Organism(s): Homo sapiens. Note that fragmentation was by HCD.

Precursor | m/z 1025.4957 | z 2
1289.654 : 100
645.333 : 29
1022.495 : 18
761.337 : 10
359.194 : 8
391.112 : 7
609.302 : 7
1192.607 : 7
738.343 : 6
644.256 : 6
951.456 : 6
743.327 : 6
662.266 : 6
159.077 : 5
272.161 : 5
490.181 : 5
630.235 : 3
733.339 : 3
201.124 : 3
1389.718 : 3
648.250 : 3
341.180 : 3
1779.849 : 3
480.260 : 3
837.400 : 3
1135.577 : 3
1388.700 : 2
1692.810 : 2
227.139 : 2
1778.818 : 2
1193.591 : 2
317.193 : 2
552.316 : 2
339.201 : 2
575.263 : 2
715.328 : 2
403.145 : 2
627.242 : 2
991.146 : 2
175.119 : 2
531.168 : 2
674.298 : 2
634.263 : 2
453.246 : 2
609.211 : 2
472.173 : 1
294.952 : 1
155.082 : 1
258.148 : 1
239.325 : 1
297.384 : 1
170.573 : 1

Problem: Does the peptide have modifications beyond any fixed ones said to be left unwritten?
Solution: Yes, namely acetylation on the N-terminus, carbamidomethylation on C3 and carbamidomethylation on C4.

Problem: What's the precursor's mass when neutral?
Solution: Computed: 2048.977 Da. Method: (m/z − 1.00728) × 2.

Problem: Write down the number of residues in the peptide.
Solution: It contains 18 residues.

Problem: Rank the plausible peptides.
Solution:
1) [Acetyl]-LSC[Carbamidomethyl]C[Carbamidomethyl]VVPGLANVEEYAAR 0.99

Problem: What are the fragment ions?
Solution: 155.08 [int(PG)], 175.12 [y1], 317.19 [y3], 339.20 [int(PGLA)], 453.25 [int(PGLAN)], 480.26 [y4], 552.32 [int(PGLANV)], 609.30 [y5], 644.26 [b5-H2O], 645.33 [y12++], 662.27 [b5], 733.34 [a6], 738.34 [y6], 743.33 [b6-H2O], 761.34 [b6], 951.46 [y8], 1022.50 [y9], 1135.58 [y10], 1192.61 [y11], 1289.65 [y12]

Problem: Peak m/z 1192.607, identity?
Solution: Ion: y11. m/z: 1192.607. Corresponds to the last 11 residues (GLANVEEYAAR), charge 1+.

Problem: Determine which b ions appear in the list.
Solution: b5 and b6.

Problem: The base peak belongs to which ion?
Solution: For m/z 1289.654, the assignment is y12: the last 12 residues (PGLANVEEYAAR), charge 1+.

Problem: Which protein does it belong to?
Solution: Kelch-like protein 10 (KLHL10, Q6JEL2), residues 567 to 584.